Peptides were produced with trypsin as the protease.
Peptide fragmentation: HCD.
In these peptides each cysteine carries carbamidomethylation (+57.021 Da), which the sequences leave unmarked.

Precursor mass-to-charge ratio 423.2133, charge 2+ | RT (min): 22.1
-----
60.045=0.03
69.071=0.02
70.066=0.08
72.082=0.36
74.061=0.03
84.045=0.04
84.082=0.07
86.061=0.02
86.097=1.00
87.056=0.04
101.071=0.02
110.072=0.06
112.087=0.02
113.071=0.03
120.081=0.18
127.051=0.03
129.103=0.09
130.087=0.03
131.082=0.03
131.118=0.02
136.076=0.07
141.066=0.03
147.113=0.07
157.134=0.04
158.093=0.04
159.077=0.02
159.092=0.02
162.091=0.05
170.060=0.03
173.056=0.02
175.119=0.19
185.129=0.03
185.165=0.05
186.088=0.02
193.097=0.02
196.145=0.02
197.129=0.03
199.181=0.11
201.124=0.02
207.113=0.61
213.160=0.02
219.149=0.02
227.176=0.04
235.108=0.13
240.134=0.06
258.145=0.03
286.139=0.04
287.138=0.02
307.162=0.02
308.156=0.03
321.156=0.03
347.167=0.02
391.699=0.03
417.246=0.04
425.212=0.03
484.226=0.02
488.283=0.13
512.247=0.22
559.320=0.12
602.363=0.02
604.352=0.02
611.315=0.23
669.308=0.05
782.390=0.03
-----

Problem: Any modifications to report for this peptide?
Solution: No modification to report.

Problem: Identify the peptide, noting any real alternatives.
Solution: SFVSSYR
Estimated confidence: fairly confident
Alternative assignments: -

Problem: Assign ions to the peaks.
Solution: 60.045 -> a1; 72.082 -> immonium V; 112.087 -> immonium R-NH3; 120.081 -> immonium F; 136.076 -> immonium Y; 158.093 -> y1-NH3; 175.119 -> y1; 207.113 -> a2; 235.108 -> b2; 321.156 -> y2-NH3; 425.212 -> y3; 512.247 -> y4; 611.315 -> y5

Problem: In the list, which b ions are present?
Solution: b2.

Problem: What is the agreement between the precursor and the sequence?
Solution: Using the theoretical m/z of 423.2112, one obtains an error of +4.9 ppm.

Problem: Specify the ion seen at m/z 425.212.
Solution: What appears at m/z 425.212 is y3, namely the last 3 residues (SYR), charge 1+.